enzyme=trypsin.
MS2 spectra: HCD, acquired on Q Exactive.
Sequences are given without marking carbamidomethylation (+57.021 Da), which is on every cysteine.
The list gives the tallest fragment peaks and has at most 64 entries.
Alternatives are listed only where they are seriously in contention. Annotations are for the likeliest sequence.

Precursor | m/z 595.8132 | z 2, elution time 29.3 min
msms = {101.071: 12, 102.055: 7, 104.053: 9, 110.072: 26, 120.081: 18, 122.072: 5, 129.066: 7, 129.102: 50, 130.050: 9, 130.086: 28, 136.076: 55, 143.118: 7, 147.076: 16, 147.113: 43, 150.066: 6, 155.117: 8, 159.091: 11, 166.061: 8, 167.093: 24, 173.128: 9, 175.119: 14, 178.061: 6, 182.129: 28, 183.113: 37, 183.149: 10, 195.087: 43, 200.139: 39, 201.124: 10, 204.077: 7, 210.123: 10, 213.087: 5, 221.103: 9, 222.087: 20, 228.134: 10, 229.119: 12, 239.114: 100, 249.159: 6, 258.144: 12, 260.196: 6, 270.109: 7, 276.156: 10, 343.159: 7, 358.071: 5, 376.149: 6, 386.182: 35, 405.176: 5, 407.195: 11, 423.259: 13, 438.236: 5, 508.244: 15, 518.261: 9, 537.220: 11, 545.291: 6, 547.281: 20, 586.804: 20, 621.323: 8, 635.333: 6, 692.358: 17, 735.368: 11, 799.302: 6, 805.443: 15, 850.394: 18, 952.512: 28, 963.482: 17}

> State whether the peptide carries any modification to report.
None.

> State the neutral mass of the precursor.
A neutral mass of 1189.612 Da follows from (m/z − 1.00728) × 2.

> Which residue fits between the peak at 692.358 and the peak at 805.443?
A residue mass of 113.084, that of leucine or isoleucine (L/I), matches the observed gap of 113.085.

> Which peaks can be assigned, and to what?
- 147.113: y1
- 260.196: y2
- 423.259: y3
- 635.333: y5
- 692.358: y6
- 805.443: y7
- 952.512: y8
- 545.291: y9++
- 239.114: b2
- 386.182: b3
- 129.102: y1-H2O
- 130.086: y1-NH3
- 221.103: b2-H2O
- 586.804: precursor-H2O++
- 213.087: internal PD
- 270.109: internal GPD
- 376.149: internal PDY
- 110.072: imm H
- 120.081: imm F
- 136.076: imm Y

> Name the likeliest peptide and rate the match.
THFLGPDYLK
Probability: 99%

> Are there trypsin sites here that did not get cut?
No.

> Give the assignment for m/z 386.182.
The peak at m/z 386.182 belongs to b3, i.e. the first 3 residues (THF), charge 1+.

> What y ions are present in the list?
y1, y2, y3, y5, y6, y7, y8 and y9.

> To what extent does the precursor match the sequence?
The calculated m/z is 595.8139, so the error is -1.1 ppm.